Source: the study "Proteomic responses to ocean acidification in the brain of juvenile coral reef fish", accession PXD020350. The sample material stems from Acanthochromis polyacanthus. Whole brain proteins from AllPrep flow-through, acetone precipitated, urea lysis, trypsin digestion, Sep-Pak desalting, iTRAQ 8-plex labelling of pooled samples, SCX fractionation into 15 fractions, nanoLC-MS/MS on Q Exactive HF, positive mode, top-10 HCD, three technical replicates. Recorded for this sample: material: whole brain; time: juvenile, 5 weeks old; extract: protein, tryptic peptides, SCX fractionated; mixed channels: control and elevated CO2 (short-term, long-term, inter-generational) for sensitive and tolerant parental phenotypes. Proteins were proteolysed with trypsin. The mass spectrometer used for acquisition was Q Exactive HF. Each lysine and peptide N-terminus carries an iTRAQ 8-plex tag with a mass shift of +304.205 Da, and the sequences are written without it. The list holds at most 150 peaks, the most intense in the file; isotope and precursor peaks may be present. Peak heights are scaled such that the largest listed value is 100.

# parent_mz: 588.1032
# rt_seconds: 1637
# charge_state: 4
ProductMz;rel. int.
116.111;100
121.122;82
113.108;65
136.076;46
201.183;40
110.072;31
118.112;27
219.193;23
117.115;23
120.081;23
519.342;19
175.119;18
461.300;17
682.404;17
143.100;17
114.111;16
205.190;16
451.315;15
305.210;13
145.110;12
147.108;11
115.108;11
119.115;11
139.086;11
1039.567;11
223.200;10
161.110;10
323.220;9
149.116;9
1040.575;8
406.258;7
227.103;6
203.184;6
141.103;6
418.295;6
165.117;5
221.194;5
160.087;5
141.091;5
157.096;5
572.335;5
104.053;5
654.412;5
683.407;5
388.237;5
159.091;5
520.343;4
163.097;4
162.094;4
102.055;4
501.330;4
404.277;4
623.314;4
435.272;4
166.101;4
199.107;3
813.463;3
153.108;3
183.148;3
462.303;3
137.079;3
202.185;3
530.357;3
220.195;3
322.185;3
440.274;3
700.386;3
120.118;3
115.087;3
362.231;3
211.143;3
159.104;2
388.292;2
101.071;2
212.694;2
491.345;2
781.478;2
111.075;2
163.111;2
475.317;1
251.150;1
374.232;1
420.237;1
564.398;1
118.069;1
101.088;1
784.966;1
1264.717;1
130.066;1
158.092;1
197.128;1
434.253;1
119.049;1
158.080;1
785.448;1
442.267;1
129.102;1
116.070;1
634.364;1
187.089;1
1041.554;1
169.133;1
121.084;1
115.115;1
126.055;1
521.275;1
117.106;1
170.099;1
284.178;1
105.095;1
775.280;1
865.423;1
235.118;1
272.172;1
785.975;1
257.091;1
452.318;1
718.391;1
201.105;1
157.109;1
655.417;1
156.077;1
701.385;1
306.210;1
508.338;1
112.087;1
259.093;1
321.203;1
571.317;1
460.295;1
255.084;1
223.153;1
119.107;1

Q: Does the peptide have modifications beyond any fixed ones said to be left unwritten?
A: Nope.

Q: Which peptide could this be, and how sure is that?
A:
#1 TLYVPKPEIQHLFR	0.99

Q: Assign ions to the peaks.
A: 175.119: y1, 322.185: y2, 435.272: y3, 572.335: y4, 700.386: y5, 813.463: y6, 1039.567: y8, 784.966: y10^2, 406.258: b1, 519.342: b2, 682.404: b3, 781.478: b4, 157.109: y1-H2O, 158.092: y1-NH3, 501.330: b2-H2O, 491.345: a2, 654.412: a3, 718.391: internal-PEIQHL, 101.071: imm Q, 102.055: imm E, 110.072: imm H, 112.087: imm R-NH3, 136.076: imm Y, 305.210: intact tag, 113.108: reporter, 114.111: reporter, 115.108: reporter, 115.115: reporter, 116.111: reporter, 117.106: reporter, 117.115: reporter, 118.112: reporter, 119.107: reporter, 119.115: reporter, 120.118: reporter, 121.122: reporter, 111.075: imm H 13C, 137.079: imm Y 13C, 520.343: b2 13C, 655.417: a3 13C, 683.407: b3 13C, 701.385: y5 13C, 1040.575: y8 13C